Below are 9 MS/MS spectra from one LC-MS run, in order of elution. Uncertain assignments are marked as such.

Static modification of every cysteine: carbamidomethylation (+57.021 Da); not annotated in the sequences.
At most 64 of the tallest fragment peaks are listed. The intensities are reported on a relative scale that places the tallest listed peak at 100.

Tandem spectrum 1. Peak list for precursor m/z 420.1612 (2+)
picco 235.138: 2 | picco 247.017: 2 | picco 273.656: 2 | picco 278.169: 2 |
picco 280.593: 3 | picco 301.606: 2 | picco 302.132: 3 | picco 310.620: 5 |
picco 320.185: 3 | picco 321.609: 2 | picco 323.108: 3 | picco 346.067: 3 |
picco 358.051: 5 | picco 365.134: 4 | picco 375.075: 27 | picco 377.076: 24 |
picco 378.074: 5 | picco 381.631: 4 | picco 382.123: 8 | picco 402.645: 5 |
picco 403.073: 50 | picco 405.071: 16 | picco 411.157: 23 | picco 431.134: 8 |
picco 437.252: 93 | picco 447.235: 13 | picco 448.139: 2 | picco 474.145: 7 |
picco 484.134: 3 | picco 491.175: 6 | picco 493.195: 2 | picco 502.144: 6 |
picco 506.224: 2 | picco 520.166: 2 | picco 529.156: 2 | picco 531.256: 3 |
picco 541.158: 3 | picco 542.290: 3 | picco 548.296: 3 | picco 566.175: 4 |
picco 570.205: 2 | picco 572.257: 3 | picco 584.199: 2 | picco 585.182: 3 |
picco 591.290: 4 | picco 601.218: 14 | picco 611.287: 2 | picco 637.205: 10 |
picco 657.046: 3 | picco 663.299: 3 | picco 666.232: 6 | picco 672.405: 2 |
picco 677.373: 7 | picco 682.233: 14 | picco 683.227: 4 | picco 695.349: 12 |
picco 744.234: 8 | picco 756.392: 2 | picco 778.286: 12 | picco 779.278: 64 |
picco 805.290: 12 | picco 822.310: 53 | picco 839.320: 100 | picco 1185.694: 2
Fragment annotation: no assignments
Assignment: no confident match

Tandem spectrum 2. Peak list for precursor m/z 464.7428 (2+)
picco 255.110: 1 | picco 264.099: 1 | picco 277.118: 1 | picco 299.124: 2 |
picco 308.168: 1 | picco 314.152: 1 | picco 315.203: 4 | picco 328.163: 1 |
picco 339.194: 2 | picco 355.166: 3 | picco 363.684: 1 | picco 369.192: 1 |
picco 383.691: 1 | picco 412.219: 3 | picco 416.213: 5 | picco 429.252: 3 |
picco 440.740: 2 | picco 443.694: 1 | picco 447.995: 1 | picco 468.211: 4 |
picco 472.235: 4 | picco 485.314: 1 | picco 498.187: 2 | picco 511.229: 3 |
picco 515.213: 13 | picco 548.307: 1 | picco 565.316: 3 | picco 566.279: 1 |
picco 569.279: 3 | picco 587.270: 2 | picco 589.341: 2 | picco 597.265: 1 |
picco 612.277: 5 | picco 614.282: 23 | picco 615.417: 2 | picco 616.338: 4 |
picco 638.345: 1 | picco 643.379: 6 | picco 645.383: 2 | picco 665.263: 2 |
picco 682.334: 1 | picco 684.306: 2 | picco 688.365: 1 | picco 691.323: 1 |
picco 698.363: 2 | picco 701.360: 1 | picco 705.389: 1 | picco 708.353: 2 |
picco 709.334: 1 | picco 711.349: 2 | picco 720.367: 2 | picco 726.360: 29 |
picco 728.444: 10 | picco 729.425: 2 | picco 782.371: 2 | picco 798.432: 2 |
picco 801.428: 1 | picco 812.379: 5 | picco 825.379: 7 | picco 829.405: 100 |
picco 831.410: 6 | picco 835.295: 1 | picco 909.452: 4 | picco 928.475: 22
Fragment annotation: no assignments
Assignment: none found

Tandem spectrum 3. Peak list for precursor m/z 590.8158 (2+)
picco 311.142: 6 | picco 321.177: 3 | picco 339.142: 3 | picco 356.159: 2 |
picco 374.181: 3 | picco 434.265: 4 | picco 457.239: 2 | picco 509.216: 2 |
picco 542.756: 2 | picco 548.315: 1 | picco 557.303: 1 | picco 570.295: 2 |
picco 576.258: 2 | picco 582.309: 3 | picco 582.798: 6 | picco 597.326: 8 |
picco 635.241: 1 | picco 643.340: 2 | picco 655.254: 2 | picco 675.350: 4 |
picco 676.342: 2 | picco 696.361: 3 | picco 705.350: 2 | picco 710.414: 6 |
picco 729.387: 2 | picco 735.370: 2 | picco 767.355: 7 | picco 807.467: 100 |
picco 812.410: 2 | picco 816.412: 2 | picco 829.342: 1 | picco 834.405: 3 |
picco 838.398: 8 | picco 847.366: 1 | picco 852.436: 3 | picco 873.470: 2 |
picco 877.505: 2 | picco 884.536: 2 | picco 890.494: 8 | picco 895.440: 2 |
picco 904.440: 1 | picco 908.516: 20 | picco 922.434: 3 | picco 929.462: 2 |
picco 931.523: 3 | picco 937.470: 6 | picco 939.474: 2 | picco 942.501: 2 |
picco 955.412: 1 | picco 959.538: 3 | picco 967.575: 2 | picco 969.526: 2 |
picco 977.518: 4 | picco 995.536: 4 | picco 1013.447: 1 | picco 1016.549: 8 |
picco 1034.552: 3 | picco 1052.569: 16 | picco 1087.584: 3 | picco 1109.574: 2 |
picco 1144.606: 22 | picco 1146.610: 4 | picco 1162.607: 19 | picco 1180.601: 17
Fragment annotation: no assignments
Assignment: none found

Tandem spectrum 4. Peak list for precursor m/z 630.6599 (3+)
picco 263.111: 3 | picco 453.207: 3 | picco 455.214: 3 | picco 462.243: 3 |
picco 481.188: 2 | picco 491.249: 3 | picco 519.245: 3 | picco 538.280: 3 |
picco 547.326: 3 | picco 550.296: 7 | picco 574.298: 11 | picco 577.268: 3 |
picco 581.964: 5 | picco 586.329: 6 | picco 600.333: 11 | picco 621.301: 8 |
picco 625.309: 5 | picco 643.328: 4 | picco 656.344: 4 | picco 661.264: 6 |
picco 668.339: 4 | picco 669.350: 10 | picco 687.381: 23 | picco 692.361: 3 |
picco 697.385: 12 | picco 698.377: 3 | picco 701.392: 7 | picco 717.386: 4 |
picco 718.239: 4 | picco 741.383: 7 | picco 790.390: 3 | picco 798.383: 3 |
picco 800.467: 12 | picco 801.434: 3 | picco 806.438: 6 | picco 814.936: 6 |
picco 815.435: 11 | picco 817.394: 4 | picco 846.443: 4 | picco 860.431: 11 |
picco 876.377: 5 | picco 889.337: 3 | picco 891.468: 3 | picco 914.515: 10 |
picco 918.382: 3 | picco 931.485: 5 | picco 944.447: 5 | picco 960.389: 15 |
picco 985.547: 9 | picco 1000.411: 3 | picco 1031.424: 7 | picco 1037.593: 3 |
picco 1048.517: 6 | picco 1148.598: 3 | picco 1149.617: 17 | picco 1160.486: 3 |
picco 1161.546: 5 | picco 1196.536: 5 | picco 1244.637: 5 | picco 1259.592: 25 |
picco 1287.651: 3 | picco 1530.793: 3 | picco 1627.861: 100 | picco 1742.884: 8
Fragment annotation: no assignments
Assignment: no peptide assigned
Some peaks fit a peptide that may have been co-isolated: LYANLISQPSR, charge 2, m/z 631.35; its peaks: 574.298 y5 | 687.381 y6 | 800.467 y7 | 985.547 y9 | 1148.598 y10

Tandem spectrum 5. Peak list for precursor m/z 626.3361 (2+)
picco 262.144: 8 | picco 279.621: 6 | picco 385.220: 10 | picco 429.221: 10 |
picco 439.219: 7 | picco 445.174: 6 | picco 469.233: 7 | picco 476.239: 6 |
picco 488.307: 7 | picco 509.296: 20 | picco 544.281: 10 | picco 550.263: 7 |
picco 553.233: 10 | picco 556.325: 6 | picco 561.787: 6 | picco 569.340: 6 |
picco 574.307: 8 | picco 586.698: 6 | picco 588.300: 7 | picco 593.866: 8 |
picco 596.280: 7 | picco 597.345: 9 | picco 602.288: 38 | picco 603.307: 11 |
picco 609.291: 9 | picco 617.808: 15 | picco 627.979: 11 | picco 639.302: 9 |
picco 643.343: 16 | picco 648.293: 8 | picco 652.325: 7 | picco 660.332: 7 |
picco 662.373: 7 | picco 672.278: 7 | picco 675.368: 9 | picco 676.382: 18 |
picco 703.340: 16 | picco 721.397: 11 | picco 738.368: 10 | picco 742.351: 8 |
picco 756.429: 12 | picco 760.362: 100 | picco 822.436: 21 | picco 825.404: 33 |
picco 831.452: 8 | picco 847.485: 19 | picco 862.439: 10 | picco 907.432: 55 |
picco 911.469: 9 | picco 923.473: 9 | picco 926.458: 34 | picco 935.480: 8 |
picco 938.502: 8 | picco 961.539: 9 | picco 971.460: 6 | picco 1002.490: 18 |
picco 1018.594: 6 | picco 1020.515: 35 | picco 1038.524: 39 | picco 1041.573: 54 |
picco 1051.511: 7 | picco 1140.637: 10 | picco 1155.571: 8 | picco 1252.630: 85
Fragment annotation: no assignments
Assignment: no confident match
Some peaks fit a peptide that may have been co-isolated: MTLFGTPQDSR, charge 2, m/z 626.80; its peaks: 602.288 y5 | 703.340 y6 | 760.362 y7 | 907.432 y8 | 1020.515 y9

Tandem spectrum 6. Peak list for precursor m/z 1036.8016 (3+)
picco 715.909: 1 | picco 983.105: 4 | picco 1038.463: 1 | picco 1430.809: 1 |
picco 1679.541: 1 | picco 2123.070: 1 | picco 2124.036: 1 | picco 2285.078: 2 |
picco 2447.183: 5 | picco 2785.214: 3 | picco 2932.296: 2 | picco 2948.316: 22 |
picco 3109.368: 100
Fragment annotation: no assignments
Assignment: unassigned

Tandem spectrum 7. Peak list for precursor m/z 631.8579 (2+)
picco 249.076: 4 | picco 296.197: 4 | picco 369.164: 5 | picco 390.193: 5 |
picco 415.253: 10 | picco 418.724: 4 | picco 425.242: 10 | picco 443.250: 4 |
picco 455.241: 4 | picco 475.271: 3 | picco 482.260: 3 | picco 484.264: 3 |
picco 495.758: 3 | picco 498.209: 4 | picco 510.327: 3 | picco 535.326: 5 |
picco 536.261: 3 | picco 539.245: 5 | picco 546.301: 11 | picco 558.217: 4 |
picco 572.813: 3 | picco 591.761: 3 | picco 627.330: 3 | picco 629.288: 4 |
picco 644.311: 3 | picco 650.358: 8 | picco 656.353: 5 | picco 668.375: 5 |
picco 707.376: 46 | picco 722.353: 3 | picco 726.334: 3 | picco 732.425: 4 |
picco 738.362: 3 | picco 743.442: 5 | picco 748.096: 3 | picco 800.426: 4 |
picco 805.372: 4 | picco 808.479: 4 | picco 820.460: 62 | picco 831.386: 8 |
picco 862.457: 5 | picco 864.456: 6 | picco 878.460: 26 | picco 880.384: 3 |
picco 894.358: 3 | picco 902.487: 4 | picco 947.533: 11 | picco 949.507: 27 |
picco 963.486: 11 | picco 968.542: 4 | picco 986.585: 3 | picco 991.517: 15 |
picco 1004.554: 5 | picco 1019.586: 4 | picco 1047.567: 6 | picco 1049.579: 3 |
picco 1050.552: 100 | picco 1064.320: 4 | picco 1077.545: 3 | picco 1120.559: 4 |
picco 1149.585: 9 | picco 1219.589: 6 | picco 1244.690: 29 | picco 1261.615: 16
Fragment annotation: 535.326 y5 | 650.358 y6 | 707.376 y7 | 820.460 y8 | 949.507 y9 | 1050.552 y10 | 443.250 b4 | 296.197 b3-H2O | 425.242 b4-H2O
Assignment: LVTEIGDAAVFK 98%

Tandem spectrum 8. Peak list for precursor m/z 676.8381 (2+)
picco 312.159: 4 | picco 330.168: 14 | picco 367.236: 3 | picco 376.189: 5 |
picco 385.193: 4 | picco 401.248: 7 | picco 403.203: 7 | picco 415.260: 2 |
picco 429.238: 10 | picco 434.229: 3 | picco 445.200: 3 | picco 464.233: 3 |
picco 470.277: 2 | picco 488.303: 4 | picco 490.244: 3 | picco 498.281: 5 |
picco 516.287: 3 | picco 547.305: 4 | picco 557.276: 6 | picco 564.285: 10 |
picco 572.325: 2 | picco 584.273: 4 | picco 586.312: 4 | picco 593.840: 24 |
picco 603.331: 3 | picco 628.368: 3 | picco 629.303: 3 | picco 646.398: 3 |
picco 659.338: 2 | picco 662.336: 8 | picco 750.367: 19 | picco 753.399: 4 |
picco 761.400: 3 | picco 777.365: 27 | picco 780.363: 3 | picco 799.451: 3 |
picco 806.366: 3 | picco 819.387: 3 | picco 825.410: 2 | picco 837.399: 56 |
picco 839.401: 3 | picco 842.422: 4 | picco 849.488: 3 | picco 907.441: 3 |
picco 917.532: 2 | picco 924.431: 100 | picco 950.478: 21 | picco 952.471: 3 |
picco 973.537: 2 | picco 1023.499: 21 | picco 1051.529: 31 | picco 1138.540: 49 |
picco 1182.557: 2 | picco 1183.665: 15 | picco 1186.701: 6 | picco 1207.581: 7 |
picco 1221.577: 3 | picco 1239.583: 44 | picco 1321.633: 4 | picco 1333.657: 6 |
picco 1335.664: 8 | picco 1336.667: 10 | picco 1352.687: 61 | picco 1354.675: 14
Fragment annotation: 434.229 y4 | 547.305 y5 | 662.336 y6 | 777.365 y7 | 924.431 y8 | 1023.499 y9 | 1138.540 y10 | 1239.583 y11 | 330.168 b3 | 429.238 b4 | 806.366 b7 | 1221.577 y11-H2O | 312.159 b3-H2O
Assignment: ITDVFDDLTDAK 99%
Further peaks fit a co-eluting peptide: LGMTISWATNMK, charge 2, m/z 676.84; its peaks: 403.203 b4 | 516.287 b5 | 564.285 y5 | 750.367 y6 | 837.399 y7 | 950.478 y8 | 1051.529 y9

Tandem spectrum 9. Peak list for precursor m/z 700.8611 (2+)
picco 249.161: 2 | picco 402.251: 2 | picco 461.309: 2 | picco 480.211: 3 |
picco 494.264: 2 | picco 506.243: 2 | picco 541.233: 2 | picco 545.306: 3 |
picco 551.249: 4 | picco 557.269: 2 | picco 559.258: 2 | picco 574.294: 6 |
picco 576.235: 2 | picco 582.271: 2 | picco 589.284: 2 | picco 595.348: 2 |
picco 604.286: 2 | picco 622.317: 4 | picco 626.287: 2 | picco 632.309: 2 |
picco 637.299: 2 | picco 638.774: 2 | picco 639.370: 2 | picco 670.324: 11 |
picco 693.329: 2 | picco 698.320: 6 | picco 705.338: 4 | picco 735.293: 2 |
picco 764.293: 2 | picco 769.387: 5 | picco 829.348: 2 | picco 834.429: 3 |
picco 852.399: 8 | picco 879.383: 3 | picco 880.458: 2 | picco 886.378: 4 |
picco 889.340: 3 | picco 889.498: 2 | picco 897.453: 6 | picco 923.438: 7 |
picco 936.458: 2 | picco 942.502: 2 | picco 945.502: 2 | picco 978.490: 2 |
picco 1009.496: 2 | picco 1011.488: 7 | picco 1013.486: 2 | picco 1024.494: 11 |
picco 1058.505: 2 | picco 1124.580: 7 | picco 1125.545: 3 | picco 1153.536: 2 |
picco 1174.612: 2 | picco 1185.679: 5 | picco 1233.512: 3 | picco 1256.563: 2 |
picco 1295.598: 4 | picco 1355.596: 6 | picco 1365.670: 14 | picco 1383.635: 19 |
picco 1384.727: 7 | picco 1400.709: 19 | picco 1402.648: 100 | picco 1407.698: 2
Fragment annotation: 494.264 y4 | 622.317 y5 | 769.387 y6 | 897.453 y7 | 1011.488 y8 | 506.243 y8 2+ | 1124.580 y9 | 978.490 b8 | 249.161 a2
Assignment: YLLNQFQAFEK 90%

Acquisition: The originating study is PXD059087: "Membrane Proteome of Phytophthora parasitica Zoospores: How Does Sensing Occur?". The biological source of the sample is Phytophthora nicotianae. The proteins underwent trypsin digestion. Measurements were performed with timsTOF Pro as the instrument.